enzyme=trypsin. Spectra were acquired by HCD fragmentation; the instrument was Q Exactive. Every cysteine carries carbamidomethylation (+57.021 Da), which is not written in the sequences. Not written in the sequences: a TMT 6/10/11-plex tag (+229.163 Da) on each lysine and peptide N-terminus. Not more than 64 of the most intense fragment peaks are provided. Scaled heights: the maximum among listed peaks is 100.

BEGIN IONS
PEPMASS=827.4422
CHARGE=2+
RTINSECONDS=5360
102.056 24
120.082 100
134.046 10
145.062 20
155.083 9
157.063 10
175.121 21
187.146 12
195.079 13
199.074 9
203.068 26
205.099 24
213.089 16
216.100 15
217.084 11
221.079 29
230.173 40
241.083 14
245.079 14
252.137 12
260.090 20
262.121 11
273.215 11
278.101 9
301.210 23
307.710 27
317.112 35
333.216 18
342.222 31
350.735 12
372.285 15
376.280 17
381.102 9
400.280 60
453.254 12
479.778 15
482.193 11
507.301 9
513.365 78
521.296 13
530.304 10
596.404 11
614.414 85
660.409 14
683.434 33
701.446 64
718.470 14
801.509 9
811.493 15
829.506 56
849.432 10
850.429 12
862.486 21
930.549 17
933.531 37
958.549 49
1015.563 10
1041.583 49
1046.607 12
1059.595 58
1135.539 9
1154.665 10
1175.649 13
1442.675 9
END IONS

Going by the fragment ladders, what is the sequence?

The precursor sits at m/z 827.4422 with charge 2+, so the neutral mass is 1652.870 Da.

y series, read from the C-terminus, starting from water plus a proton (19.018):
y1 134.046: +115.028 = D
y2 221.079: +87.033 = S
y3 278.101: +57.022 = G
y5 482.193: +204.092 = possibly F + G
Taking the last y ion from MH+ leaves 1171.68 = an unread stretch

For the b series, read from the N-terminus and start from a proton (1.007):
b1 301.210: +300.203 = A with the terminal +229.16
b2 400.280: +99.070 = V
b3 513.365: +113.085 = L/I
b4 614.414: +101.049 = T
b5 701.446: +87.032 = S
b6 829.506: +128.060 = Q
b7 958.549: +129.043 = E
b8 1059.595: +101.046 = T

From b 1059.595, y 482.193 and the neutral mass: 113.10 = L/I

Putting the steps together: AVLTSQETL[gap 204.092]GSD. This is not a full sequence. Any L could be I.

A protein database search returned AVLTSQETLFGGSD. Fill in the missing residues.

Gap 204.092 -> FG (204.090)
Total: 1652.846 Da calculated, 1652.870 Da from the precursor.

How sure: firm, 99%
Ion assignments: 134.046 -> y1+, 221.079 -> y2+, 278.101 -> y3+, 482.193 -> y5+, 301.210 -> b1+, 400.280 -> b2+, 513.365 -> b3+, 614.414 -> b4+, 701.446 -> b5+, 829.506 -> b6+, 958.549 -> b7+, 1059.595 -> b8+, 203.068 -> y2-H2O+, 260.090 -> y3-H2O+, 317.112 -> y4-H2O+, 596.404 -> b4-H2O+, 683.434 -> b5-H2O+, 811.493 -> b6-H2O+, 1041.583 -> b8-H2O+, 1154.665 -> b9-H2O+, 273.215 -> a1+, 372.285 -> a2+, 801.509 -> a6+, 930.549 -> a7+, 145.062 -> int(GS), 205.099 -> int(FG), 216.100 -> int(SQ), 262.121 -> int(FGG), 102.056 -> Imm-E, 120.082 -> Imm-F, 230.173 -> tag ion